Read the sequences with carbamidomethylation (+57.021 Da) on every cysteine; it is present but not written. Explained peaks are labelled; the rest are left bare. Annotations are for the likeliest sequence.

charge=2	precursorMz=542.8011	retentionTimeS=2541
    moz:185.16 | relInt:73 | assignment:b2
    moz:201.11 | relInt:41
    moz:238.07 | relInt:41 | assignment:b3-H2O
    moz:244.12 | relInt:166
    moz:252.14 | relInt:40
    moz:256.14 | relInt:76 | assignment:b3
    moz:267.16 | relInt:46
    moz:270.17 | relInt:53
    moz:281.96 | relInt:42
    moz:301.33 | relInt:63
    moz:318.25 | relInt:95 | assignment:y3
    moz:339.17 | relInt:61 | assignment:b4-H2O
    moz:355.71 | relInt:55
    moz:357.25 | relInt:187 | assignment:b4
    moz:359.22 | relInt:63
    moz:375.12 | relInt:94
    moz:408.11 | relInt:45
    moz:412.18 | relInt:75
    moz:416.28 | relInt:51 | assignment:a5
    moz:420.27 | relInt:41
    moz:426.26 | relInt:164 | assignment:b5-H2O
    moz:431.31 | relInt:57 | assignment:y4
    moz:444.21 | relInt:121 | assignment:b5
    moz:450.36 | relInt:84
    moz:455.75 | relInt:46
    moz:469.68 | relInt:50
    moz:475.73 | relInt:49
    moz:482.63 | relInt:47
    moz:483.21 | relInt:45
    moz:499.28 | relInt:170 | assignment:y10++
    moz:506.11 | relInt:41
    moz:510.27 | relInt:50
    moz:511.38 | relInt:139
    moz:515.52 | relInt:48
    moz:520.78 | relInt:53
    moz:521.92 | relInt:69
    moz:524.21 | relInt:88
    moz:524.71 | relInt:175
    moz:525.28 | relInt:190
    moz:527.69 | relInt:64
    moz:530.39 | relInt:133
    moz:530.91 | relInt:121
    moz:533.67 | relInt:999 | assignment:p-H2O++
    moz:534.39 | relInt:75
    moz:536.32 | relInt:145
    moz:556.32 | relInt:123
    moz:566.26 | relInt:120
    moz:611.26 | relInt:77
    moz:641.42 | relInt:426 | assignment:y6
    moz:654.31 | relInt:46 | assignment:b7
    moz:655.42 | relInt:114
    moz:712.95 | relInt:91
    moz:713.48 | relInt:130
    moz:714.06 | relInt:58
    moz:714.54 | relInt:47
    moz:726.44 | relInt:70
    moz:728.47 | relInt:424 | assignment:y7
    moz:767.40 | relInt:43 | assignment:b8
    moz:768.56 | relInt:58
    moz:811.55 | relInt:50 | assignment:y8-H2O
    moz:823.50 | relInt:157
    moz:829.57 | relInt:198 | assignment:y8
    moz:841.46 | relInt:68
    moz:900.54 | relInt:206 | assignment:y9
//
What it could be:
* SPATSPLLNGK | very high
Molecular formula: C47H81N13O16; Theoretical neutral mass: 1083.5924 Da; Precursor mass error: -4.4 ppm; Cleavages seen: 7 of 10; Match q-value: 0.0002; Source protein: Plastid lipid-associated protein/fibrillin conserved domain-containing protein (AB1Y20_005559, A0AB34J4N2); Organism: Prymnesium parvum; Measured neutral mass: 1083.588 Da; Order taken from the database: P6-L7, N9-K11

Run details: organism=Prymnesium parvum. Conditions of this sample: strain: 12B1; material: lyophilized cell pellet; extract: tryptic peptides (urea/SDS lysate). Enzyme: trypsin. The mass spectrometer used was Orbitrap Fusion, with CID as the fragmentation method. Expect fragment mass errors of up to 0.5 m/z.